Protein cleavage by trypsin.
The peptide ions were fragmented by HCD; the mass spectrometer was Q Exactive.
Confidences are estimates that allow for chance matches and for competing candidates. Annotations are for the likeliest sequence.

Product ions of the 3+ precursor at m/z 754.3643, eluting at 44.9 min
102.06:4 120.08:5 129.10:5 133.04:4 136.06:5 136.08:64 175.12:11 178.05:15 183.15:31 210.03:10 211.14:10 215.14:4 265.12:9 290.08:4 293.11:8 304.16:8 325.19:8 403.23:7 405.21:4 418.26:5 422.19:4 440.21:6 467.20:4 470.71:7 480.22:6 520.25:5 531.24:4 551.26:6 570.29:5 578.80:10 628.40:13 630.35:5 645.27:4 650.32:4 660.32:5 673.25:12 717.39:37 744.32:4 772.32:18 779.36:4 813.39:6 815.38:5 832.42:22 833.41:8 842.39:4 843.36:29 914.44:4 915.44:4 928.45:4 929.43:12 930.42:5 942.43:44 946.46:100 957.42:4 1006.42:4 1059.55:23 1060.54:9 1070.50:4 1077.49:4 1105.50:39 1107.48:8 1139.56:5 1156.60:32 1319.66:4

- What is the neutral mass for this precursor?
  Multiplying (m/z − 1.00728) by 3 gives a neutral mass of 2260.071 Da.

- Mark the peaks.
  y1 +R (175.12), y2 +E (304.16), y3 +V (403.23), y5 +NL (630.35), y6 +S (717.39), y7 +D (832.42), y8 +N (946.46), y9 +I (1059.55), y10 +P (1156.60), y10²⁺ (578.80), y11 +Y (1319.66), y11²⁺ (660.32), b2 +YE (293.11), b6 (673.25), b7 +V (772.32), b8 +A (843.36), b8²⁺ (422.19), b9 +V (942.43), b10 +Y (1105.50), y7-NH3 (815.38), y8-H2O (928.45), y8-NH3 (929.43), y10-NH3 (1139.56), y10-NH3²⁺ (570.29), a2 (265.12), a9 (914.44), PI-CO internal (183.15), PI internal (211.14), PIN internal (325.19), imm(E) (102.06), imm(Y) (136.08), a9 13C (915.44)

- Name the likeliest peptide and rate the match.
  - YEAGDHVAVYPINDSNLVER - 0.99

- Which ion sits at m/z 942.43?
  Identity of m/z 942.43: b9 - the first 9 residues (YEAGDHVAV), charge 1+.

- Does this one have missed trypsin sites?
  It has none.